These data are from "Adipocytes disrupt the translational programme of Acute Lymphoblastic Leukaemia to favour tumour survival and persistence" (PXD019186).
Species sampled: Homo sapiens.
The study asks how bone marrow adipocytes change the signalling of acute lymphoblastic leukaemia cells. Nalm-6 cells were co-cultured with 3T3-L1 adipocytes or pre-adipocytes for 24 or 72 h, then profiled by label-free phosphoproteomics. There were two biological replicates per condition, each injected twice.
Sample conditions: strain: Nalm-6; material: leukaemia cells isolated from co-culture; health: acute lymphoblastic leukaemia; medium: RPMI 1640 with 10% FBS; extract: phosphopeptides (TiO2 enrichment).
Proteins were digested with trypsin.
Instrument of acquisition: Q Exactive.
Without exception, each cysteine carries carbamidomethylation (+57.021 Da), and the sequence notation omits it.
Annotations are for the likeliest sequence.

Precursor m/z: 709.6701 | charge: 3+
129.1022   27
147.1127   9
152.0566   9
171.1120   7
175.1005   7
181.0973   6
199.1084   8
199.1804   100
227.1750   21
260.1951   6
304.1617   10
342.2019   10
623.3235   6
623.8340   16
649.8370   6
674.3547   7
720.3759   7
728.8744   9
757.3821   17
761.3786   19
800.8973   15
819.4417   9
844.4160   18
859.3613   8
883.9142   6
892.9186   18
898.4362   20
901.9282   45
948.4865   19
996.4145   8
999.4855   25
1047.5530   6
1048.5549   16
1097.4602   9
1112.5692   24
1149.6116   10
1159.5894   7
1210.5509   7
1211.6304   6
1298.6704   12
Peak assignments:
- y1 +K, 147.1127
- y2 +L, 260.1951
- y8, 859.3613
- y9 +H, 996.4145
- y10 +T, 1097.4602
- y11 +L, 1210.5509
- b2 +LI, 227.1750
- b3 +D, 342.2019
- y1-H2O, 129.1022
- y8-H3PO4, 761.3786
- y9-H3PO4, 898.4362
- y10-H3PO4, 999.4855
- y11-H3PO4, 1112.5692
- y12-H3PO4, 1211.6304
- y13-H3PO4, 1298.6704
- y13-H3PO4++, 649.8370
- y15-H3PO4++, 728.8744
- y16-H3PO4++, 757.3821
- y17-H3PO4++, 800.8973
- y18-H3PO4++, 844.4160
- y19-H3PO4++, 901.9282
- a2, 199.1804
Likeliest peptide: LIDSSGSASVLTHSSS[Phospho]GNSLK
Probability correct: 35%
Other possibilities: LIDSSGSASVLTHSSSGNS[Phospho]LK (30%); LIDSSGSASVLTHSS[Phospho]SGNSLK (25%); LIDSSGSASVLTHS[Phospho]SSGNSLK (5%)
The doubt is over which residue is modified.
Protein match: Oxysterol-binding protein-related protein 9 (OSBPL9, Q96SU4) | Species: Homo sapiens